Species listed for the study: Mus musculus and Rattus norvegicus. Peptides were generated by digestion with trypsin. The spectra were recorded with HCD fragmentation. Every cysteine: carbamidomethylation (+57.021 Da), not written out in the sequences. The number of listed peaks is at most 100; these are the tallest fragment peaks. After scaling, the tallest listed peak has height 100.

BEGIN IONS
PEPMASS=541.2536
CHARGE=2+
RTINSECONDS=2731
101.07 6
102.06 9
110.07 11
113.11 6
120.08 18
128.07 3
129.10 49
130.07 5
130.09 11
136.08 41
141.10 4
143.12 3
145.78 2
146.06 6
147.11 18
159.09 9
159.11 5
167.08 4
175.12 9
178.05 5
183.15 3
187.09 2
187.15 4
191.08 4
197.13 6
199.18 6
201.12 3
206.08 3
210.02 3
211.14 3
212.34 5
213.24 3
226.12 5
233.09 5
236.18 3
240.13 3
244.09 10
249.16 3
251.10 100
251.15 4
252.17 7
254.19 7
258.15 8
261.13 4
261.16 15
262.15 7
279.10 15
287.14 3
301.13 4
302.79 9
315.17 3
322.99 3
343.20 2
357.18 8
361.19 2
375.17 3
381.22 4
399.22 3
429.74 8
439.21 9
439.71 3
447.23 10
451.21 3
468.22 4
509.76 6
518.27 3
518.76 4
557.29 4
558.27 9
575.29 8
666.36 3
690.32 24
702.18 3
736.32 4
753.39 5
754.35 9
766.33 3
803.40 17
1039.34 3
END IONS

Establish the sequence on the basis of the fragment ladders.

The precursor at m/z 541.2536, charge 2+, has a neutral mass of 1080.493 Da.

y ions in order from the C-terminus, measured from water plus a proton (19.018):
y1 147.11: +128.09 = K
y2 261.16: +114.05 = N
y3 447.23: +186.07 = W
y4 575.29: +128.06 = Q
y5 690.32: +115.03 = D
y6 803.40: +113.08 = L/I
From the last y ion to the intact peptide (MH+): 278.10 = tentatively D + Y, or F + M, order unknown

The steps fix <278.10>LDQWNK, where a mass stands for residues that they leave open. Any L could be I.

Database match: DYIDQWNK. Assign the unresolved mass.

- DY: calculated 278.090, observed 278.10
Its calculated mass is 1080.488 Da, and the precursor gives 1080.493.

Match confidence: 0.99
Peaks accounted for:
* 101.07 = Q immonium
* 129.10 = y1-H2O
* 130.09 = y1-NH3
* 136.08 = Y immonium
* 147.11 = y1
* 159.09 = W immonium
* 244.09 = DQ internal
* 251.10 = a2
* 261.16 = y2
* 279.10 = b2
* 301.13 = WN internal
* 357.18 = IDQ internal
* 447.23 = y3
* 557.29 = y4-H2O
* 558.27 = y4-NH3
* 575.29 = y4
* 690.32 = y5
* 803.40 = y6